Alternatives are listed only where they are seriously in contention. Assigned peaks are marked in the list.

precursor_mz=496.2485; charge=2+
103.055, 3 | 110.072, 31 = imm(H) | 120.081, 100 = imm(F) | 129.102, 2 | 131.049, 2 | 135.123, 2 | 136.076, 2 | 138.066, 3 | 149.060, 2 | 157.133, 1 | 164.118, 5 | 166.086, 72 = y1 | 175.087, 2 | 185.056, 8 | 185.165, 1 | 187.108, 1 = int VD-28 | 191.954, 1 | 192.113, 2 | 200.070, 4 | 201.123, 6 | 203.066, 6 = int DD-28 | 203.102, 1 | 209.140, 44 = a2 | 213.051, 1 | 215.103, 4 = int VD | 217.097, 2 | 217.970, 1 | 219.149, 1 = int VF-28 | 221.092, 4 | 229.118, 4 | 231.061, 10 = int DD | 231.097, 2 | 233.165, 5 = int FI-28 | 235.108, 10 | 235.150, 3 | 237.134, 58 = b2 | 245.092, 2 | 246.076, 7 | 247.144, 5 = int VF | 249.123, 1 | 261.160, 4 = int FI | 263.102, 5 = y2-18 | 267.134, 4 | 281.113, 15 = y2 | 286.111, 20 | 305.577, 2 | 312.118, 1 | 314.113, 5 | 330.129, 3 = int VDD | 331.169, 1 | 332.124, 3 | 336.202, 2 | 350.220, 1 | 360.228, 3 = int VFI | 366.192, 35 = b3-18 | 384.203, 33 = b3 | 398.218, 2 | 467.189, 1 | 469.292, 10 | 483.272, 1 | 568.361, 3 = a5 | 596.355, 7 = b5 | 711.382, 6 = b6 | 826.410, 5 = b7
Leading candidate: HVFIVDDF (95%)
Formula: C48H66N10O13; Theoretical neutral mass: 990.4811 Da; Precursor error: +1.4 ppm; Matched intensity: 77%; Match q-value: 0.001; Source protein: Collagen alpha-1(XII) chain (Col12a1, Q60847); Protein's organism: Mus musculus; Specificity: one end was not made by the enzyme; Residues the ladder does not order: H1-V2, I4-V5

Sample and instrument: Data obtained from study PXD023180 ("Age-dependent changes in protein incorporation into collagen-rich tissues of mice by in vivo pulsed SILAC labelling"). The biological source of the sample is Mus musculus. Conditions of this sample: treatment: pulsed SILAC heavy lysine diet. Digestion of the proteins employed trypsin. Which fragmentation method? HCD.